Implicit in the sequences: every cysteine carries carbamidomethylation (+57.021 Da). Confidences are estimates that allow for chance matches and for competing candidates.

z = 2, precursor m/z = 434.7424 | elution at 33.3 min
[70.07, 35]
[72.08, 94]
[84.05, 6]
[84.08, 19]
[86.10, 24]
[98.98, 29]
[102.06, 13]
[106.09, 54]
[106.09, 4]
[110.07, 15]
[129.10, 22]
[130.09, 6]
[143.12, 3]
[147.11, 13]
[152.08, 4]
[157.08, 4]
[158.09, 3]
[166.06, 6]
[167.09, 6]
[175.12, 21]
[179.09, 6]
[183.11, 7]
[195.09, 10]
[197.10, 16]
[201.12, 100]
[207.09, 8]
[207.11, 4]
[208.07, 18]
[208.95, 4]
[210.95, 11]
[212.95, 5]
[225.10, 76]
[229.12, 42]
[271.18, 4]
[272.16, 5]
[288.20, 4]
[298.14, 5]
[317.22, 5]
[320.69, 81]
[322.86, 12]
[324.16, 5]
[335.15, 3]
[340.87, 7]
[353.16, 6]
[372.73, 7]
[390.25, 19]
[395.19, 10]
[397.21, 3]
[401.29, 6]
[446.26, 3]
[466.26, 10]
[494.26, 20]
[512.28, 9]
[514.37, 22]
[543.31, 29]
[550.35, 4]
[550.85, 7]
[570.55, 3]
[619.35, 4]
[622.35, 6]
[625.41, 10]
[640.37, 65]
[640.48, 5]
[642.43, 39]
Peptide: VEPPEAVK (prob. 99%)
Monoisotopic mass: 867.4702 Da | Share of listed intensity explained: 53% | Bonds covered: 5 of 7 | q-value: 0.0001 | Source protein: Oligopeptide ABC transporter ATP-binding protein (BATR1942_03365, A0ABM5LUV5) | Position in protein: 328-335 | Species: Bacillus atrophaeus | Neutral mass: 867.470 Da | Residues whose order the peaks leave open: V1-E2, A6-V7
Labelled peaks: {"imm P": 70.07, "imm V": 72.08, "imm E-H2O": 84.05, "imm K-NH3": 84.08, "imm E": 102.06, "y1-H2O": 129.10, "y1-NH3": 130.09, "y1": 147.11, "a2": 201.12, "b2": 229.12, "y5(2+)": 272.16, "PEA internal": 298.14, "y3": 317.22, "y6(2+)": 320.69, "EPP internal": 324.16, "PPEA internal": 395.19, "y4": 446.26, "PPEAV internal": 494.26, "y5": 543.31, "y6-H2O": 622.35, "y6": 640.37}
Likely interfering peptide: SHQLLLR, charge 2, m/z 433.76; its peaks: y1 175.12, b2 225.10, y2 288.20, b3 353.16, y3 401.29, y4 514.37, y5 642.43

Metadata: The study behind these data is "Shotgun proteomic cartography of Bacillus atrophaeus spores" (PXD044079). Source species: Bacillus atrophaeus ATCC 9372. Recorded for this sample: strain: ATCC 9372; material: spores; extract: SDS-PAGE single band, trypsin digest. The proteins underwent trypsin digestion. Acquired on Q Exactive HF.